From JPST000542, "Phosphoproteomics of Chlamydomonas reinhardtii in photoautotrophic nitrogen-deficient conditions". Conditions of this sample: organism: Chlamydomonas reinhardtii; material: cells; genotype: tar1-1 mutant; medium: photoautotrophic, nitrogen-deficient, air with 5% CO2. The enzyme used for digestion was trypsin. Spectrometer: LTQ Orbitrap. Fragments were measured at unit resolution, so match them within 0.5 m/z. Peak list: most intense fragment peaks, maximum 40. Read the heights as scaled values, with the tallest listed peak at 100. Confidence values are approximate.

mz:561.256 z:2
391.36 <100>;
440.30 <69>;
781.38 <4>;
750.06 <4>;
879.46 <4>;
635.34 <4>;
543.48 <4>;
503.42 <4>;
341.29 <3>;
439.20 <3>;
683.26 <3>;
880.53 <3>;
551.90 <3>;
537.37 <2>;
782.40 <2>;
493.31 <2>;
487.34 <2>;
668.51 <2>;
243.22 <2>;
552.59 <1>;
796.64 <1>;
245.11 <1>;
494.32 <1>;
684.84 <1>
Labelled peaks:
- y3, 439.20
- y5, 635.34
- y7, 879.46
- b2, 243.22
- b4, 487.34
- b6, 683.26
- y3-H3PO4, 341.29
- y5-H3PO4, 537.37
- y7-H3PO4, 781.38
- y7-H3PO4^2, 391.36
- y4-H3PO4 or y7^2, 440.30
- y7 13C, 880.53
Matches:
1. LEPM[Oxidation]PVPS[Phospho]R (0.99)
PTMs: oxidation on M4 and phosphorylation on S8
Chemical formula: C45H77N12O17PS
Bond coverage: 3 of 8
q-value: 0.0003
Measured neutral mass: 1120.497 Da